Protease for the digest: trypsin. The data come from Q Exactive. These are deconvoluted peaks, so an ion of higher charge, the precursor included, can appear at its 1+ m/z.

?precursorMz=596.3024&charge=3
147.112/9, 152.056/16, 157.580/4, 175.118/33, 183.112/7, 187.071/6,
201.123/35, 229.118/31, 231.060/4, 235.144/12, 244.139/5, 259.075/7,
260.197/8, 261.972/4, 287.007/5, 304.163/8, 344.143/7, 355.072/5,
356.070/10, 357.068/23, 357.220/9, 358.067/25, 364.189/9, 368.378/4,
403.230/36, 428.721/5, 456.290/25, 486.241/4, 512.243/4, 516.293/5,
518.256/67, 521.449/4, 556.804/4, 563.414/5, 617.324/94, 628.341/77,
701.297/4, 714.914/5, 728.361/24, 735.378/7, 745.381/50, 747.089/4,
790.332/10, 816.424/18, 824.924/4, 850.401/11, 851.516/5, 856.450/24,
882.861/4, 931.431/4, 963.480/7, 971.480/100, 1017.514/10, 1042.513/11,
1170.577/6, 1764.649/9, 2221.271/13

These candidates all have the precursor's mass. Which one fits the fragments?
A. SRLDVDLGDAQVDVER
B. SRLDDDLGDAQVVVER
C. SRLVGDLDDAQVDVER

Chosen: C (SRLVGDLDDAQVDVER). b and y ions that find a matching peak: 16 for A, 5 for B and 18 for C.

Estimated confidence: high, 99%
Assigned peaks: 175.12 is y1 | 304.16 is y2 | 403.23 is y3 | 518.26 is y4 | 617.32 is y5 | 745.38 is y6 | 816.42 is y7 | 931.43 is y8 | 244.14 is b2 | 357.22 is b3 | 456.29 is b4 | 628.34 is b6 | 856.45 is b8 | 428.72 is b8 2+ | 971.48 is b9 | 486.24 is b9 2+ | 1042.51 is b10 | 1170.58 is b11 | 728.36 is y6-NH3 | 364.19 is y6-H2O 2+ | 187.07 is internal-DA | 201.12 is internal-DL-CO | 229.12 is internal-DL | 231.06 is internal-DD | 344.14 is internal-DLD